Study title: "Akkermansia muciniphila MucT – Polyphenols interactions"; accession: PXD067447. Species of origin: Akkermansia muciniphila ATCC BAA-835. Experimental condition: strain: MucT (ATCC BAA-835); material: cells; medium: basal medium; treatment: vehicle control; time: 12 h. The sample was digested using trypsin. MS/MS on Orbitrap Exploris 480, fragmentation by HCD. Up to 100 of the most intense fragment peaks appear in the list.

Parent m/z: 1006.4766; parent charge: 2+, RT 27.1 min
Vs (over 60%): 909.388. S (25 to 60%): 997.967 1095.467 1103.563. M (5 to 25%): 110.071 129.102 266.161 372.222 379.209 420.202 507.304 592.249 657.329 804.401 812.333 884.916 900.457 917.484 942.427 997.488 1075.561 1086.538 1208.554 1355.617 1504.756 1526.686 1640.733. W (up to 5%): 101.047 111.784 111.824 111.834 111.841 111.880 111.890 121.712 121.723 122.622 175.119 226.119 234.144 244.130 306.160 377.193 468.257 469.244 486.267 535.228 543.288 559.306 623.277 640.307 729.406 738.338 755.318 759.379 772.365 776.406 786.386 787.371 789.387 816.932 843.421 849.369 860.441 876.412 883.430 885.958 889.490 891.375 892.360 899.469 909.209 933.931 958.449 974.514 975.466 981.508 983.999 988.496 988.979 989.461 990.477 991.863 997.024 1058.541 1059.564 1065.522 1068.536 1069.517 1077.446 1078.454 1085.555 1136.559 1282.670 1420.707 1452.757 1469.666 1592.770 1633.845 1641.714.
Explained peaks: 175.119 = y1 | 306.160 = y2 | 420.202 = y3 | 535.228 = y4 | 592.249 = y5 | 755.318 = y6 | 812.333 = y7 | 909.388 = y8 | 1095.467 = y9 | 1208.554 = y10 | 1355.617 = y11 | 1469.666 = y12 | 1526.686 = y13 | 1640.733 = y14 | 884.916 = y15^2 | 942.427 = y16^2 | 244.130 = b2 | 372.222 = b3 | 486.267 = b4 | 543.288 = b5 | 657.329 = b6 | 804.401 = b7 | 917.484 = b8 | 1103.563 = b9 | 1420.707 = b12 | 891.375 = y8-18 | 892.360 = y8-17 | 1077.446 = y9-18 | 1078.454 = y9-17 | 876.412 = y15-17^2 | 226.119 = b2-18 | 468.257 = b4-18 | 469.244 = b4-17 | 640.307 = b6-17 | 786.386 = b7-18 | 787.371 = b7-17 | 899.469 = b8-18 | 900.457 = b8-17 | 1085.555 = b9-18 | 1086.538 = b9-17 | 776.406 = a7 | 889.490 = a8 | 1075.561 = a9 | 997.967 = precursor-17^2
Candidate: KDKNGNFIWPGYGDNMR
Estimated probability: 99%
Modifications: none; Formula: C89H130N26O26S; Calculated mass: 2010.9370 Da; Error: +0.8 ppm; Precursor neutral mass: 2010.939 Da; Order not fixed by the main ion series: none